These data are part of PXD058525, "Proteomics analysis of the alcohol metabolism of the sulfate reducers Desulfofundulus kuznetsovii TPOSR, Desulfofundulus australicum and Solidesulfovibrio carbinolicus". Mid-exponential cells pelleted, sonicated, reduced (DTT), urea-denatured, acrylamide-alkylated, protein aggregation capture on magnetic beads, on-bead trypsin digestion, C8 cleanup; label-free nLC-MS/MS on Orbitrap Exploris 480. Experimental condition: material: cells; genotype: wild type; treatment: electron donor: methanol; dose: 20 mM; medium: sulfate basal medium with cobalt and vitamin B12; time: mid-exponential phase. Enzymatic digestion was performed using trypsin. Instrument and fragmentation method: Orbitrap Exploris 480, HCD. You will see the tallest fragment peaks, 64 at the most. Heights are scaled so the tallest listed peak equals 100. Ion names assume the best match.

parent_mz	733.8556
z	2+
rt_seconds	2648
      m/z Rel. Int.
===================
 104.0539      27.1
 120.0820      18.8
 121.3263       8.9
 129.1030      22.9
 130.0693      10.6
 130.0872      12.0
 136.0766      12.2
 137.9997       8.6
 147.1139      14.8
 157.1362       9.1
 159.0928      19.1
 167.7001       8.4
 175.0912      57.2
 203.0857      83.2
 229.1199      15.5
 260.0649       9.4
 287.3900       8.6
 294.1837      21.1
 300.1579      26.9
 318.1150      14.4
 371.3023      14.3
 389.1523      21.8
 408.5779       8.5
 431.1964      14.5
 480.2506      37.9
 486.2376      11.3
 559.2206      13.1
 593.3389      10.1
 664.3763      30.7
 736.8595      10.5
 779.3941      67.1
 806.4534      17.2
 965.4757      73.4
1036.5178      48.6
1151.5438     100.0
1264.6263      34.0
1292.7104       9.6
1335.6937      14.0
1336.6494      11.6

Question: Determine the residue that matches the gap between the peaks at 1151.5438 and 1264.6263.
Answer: Observed difference: 113.0825. Matching residue: leucine or isoleucine (L/I). Residue mass: 113.0841.

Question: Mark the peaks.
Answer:
m/z 104.0539: immonium M
m/z 120.0820: immonium F
m/z 129.1030: y1-H2O
m/z 130.0872: y1-NH3
m/z 147.1139: y1
m/z 159.0928: immonium W
m/z 175.0912: a2
m/z 203.0857: b2
m/z 229.1199: ID internal
m/z 294.1837: y2
m/z 300.1579: AID internal
m/z 431.1964: b4
m/z 480.2506: y4
m/z 486.2376: IDAW internal
m/z 593.3389: y5
m/z 664.3763: y6
m/z 779.3941: y7
m/z 965.4757: y8
m/z 1036.5178: y9
m/z 1151.5438: y10
m/z 1264.6263: y11
m/z 1335.6937: y12

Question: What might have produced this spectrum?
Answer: {"MAIDAWDALGEFK": 0.99}

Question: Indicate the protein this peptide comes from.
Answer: Uncharacterized protein (C3Y92_03600, A0A4P6HHW1, Solidesulfovibrio carbinolicus), residues 206 to 218.